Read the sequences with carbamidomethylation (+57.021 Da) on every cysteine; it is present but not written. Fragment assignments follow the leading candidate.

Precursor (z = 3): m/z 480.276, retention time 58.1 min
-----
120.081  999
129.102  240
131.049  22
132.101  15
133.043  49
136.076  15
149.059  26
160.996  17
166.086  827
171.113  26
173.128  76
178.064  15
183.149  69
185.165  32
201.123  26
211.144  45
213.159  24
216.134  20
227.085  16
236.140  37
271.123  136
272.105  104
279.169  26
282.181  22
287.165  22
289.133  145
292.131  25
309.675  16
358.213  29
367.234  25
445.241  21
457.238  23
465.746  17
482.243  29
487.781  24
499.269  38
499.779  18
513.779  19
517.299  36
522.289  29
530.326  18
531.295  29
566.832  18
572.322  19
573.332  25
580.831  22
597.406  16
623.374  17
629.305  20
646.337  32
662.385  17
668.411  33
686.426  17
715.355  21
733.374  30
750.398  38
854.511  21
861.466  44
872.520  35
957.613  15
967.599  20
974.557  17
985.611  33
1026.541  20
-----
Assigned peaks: 166.086: y(1) +F, 279.169: y(2) +L, 289.133: b(2) +CK, 499.269: b(4) +PI, 646.337: b(5) +F, 733.374: b(6) +S, 861.466: b(7) +K, 974.557: b(8) +I, 487.781: b(8)++, 580.831: b(10)++ +VS, 566.832: y(10)-H2O++, 271.123: b(2)-H2O, 272.105: b(2)-NH3, 482.243: b(4)-NH3, 629.305: b(5)-NH3, 715.355: b(6)-H2O, 572.322: b(10)-NH3++, 133.043: a(1), 173.128: SL-CO internal, 183.149: PI-CO internal, 185.165: IV-CO internal, 201.123: SL internal, 211.144: PI internal, 213.159: IV internal, 216.134: SK internal, 358.213: PIF internal, 686.426: PIFSKI internal, 120.081: Imm-F
Peptide matches:
* CKPIFSKIVSLF (prob. 95%)
Molecular formula: C69H111N15O16S | Cleavages seen: 8 of 11 | Peptide ends: one end was not made by the enzyme

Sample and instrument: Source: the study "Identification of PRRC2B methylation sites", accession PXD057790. This sample is of Homo sapiens origin. Digestion: chymotrypsin. MS instrument: Q Exactive | fragmentation: HCD.